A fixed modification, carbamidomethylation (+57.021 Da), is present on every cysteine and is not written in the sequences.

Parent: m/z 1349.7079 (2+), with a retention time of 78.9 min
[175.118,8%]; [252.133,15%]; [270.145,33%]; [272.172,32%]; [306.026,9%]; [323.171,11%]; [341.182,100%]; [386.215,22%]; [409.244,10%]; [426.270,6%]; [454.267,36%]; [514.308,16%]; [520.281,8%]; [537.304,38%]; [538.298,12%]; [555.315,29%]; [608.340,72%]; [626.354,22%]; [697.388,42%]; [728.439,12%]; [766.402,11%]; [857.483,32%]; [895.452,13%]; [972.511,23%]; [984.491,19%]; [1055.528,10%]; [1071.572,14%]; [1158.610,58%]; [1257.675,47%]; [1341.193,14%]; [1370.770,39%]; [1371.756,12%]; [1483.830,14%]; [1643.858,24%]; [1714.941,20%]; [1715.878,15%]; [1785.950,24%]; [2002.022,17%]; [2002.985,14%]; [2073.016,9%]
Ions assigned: 175.118 (y1); 252.133 (b2-18); 270.145 (b2); 272.172 (y2); 323.171 (b3-18); 341.182 (b3); 386.215 (y3); 426.270 (a4); 454.267 (b4); 514.308 (y4); 537.304 (b5-18); 555.315 (b5); 608.340 (b6-18); 626.354 (b6); 697.388 (b7); 728.439 (y6); 766.402 (b8-18); 857.483 (y7); 895.452 (b9-18); 972.511 (y8); 984.491 (b10); 1055.528 (b11); 1071.572 (y9); 1158.610 (y10); 1257.675 (y11); 1341.193 (parent-17^2); 1370.770 (y12); 1483.830 (y13); 1643.858 (y14); 1785.950 (y16); 2002.022 (y18)
Top candidate: (ac)-INALTAASEAACLIVSVDETIKNPR (90%)
Modifications: acetylation on the N-terminus | Elemental formula: C115H196N32O40S | Error: +0.2 ppm | Explained intensity: 89% | Taxon: Homo sapiens | Precursor neutral mass: 2697.401 Da | Order taken from the database: I1-N2, S8-E9, T20-I21

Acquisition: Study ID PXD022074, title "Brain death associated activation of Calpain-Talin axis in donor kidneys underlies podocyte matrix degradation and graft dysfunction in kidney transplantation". This one is from Homo sapiens. Sample conditions: run type: fraction series; material: kidney cortex biopsy, pooled; fraction: gel slice 12. enzyme=trypsin. Spectrometer: Q Exactive HF.